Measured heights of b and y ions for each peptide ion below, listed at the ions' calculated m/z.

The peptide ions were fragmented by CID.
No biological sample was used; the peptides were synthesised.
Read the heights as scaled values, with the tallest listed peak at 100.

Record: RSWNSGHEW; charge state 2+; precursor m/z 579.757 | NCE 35
> 205.097:2 = y1
> 316.151:14 = b5^2
> 334.140:2 = y2
> 413.191:38 = b7^2
> 471.199:3 = y3
> 477.712:100 = b8^2
> 528.220:2 = y4
> 544.263:4 = b4
> 615.252:2 = y5
> 631.295:3 = b5
> 688.316:10 = b6
> 825.375:25 = b7
> 954.418:3 = b8

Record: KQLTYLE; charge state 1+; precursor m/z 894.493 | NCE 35
> 370.245:6 = b3
> 424.208:2 = y3
> 471.293:13 = b4
> 525.255:2 = y4
> 634.356:43 = b5
> 638.340:6 = y5
> 747.440:100 = b6
> 766.398:12 = y6

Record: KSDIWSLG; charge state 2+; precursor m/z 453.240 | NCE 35
> 189.123:16 = y2
> 276.155:18 = y3
> 331.161:4 = b3
> 359.182:4 = b6^2
> 415.724:65 = b7^2
> 444.245:100 = b4
> 462.235:29 = y4
> 575.319:2 = y5
> 630.325:37 = b5
> 717.357:51 = b6
> 830.441:18 = b7

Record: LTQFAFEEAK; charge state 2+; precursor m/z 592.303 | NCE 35
> 215.139:11 = b2
> 218.150:7 = y2
> 343.198:9 = b3
> 347.193:11 = y3
> 347.674:2 = y6^2
> 476.235:91 = y4
> 485.237:81 = y8^2
> 490.266:19 = b4
> 535.761:26 = y9^2
> 561.303:21 = b5
> 623.304:51 = y5
> 694.341:65 = y6
> 708.372:8 = b6
> 837.414:6 = b7
> 841.409:100 = y7
> 966.457:8 = b8
> 969.468:70 = y8
> 1037.494:7 = b9
> 1070.515:8 = y9